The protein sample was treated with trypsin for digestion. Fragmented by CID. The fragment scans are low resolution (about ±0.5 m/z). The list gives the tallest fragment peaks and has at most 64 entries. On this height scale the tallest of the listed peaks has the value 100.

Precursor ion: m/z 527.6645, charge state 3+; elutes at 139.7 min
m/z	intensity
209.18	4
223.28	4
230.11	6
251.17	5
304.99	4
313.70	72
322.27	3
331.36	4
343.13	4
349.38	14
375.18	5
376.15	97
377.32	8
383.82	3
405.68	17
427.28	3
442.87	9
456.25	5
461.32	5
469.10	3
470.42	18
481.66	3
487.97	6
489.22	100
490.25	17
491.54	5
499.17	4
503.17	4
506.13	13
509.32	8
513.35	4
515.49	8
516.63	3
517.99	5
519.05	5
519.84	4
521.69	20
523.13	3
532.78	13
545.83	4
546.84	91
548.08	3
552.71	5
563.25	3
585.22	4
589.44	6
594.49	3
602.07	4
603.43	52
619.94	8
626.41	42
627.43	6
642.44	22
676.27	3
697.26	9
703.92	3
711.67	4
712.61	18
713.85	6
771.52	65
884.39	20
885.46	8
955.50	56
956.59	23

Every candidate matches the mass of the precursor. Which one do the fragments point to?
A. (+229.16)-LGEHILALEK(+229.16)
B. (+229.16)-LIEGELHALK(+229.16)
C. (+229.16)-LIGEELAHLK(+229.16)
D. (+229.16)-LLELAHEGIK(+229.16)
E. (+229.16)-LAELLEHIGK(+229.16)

Answer: C
Matched b and y ions per candidate: 4 for A, 17 for B, 19 for C, 11 for D and 7 for E.

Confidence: confident, 99%
Ions assigned: 313.70 y3++ or y6+++, 343.13 b1+, 349.38 y4++, 376.15 y1+, 377.32 y1+ M+1, 405.68 y5++, 442.87 b6++, 456.25 b2+, 470.42 y6++, 489.22 y2+, 490.25 y2+ M+1, 513.35 b3+, 521.69 precursor-H2O+++, 546.84 b8++, 563.25 y8++, 603.43 b9++, 619.94 y9++, 626.41 y3+, 627.43 y3+ M+1, 642.44 b4+, 697.26 y4+, 771.52 b5+, 884.39 b6+, 885.46 b6+ M+1, 955.50 b7+, 956.59 b7+ M+1